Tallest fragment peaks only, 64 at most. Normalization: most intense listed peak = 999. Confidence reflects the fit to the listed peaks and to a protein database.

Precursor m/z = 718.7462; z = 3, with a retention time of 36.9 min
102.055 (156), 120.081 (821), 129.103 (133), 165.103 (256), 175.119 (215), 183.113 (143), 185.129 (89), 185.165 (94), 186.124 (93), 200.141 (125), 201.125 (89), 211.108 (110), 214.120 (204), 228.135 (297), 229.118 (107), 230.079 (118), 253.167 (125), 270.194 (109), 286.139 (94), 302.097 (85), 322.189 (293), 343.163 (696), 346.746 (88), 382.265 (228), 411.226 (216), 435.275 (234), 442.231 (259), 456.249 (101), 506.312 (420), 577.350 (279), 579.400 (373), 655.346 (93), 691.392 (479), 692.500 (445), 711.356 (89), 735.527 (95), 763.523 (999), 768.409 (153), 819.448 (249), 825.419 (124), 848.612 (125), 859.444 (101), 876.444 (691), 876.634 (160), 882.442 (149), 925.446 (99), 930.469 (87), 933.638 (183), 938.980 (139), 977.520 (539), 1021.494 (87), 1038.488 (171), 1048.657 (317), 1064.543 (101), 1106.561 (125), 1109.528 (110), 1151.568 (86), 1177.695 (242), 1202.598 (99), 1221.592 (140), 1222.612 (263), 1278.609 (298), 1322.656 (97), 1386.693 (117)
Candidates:
  LRPLVLALGDETGQNAALFR (0.99)
Modified residues: none; Calculated monoisotopic mass: 2153.1957 Da; Precursor mass error: +9.8 ppm; Protein match: precorrin-2 dehydrogenase (DVU_1463, Q72C21); Observed mass: 2153.217 Da
Marked peaks: b7 at 763.523, immonium F at 120.081, y9 at 977.520, y6 at 691.392, y4 at 506.312, b5 at 579.400, b10 at 1048.657, y12 at 1278.609, y2 at 322.189, y5 at 577.350, y7 at 819.448, b11 at 1177.695, y3 at 435.275, b7^2 at 382.265, y1 at 175.119, immonium E at 102.055, y11 at 1221.592, b2-17 at 253.167, y10 at 1106.561, b2 at 270.194, y8-17 at 859.444, a7 at 735.527, int(LGD) at 286.139, int(LA) at 185.129, b6^2 at 346.746, int(GDE) at 302.097

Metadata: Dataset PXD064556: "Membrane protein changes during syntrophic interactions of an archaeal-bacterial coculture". The study's record names Nitratidesulfovibrio vulgaris str. Hildenborough and Methanococcus maripaludis S2. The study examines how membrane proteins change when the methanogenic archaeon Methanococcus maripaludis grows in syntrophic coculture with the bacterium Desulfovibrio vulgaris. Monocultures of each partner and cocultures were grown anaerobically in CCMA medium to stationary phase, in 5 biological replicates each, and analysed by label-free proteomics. Experimental condition: material: whole cells; medium: CCMA medium, anaerobic, 37 °C; time: stationary phase. Protease for the digest: trypsin. Acquired on Orbitrap Exploris 480 with HCD.